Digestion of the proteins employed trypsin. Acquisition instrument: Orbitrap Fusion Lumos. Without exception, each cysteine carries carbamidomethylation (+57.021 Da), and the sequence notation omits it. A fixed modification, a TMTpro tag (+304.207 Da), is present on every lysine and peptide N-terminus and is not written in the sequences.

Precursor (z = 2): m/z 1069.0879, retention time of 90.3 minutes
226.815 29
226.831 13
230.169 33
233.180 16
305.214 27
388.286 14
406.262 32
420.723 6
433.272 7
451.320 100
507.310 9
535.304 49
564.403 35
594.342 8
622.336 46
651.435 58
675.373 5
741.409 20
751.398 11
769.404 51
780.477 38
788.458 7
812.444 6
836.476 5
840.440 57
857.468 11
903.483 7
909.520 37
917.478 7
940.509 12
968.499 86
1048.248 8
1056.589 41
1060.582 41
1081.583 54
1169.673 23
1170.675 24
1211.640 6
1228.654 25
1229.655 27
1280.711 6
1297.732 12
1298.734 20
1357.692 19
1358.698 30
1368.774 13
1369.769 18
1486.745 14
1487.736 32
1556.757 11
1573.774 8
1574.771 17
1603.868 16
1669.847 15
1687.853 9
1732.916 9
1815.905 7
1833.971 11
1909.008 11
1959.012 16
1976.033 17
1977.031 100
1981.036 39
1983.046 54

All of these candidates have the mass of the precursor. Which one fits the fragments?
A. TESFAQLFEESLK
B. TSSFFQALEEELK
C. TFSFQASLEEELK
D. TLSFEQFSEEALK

Candidate A. Matched b and y ions: 20 for A, 4 for B, 4 for C and 4 for D.

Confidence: 99%
Assignments:
  451.320 y1
  564.403 y2
  651.435 y3
  780.477 y4
  909.520 y5
  1056.589 y6
  1169.673 y7
  1297.732 y8
  1368.774 y9
  406.262 b1
  535.304 b2
  622.336 b3
  769.404 b4
  840.440 b5
  968.499 b6
  1081.583 b7
  1228.654 b8
  1357.692 b9
  1486.745 b10
  1573.774 b11
  1280.711 y8-NH3
  751.398 b4-H2O
  507.310 a2
  594.342 a3
  741.409 a4
  812.444 a5
  940.509 a6
  1060.582 p-NH3++
  305.214 tag ion
  1170.675 y7 isotope
  1229.655 b8 isotope
  1358.698 b9 isotope
  1369.769 y9 isotope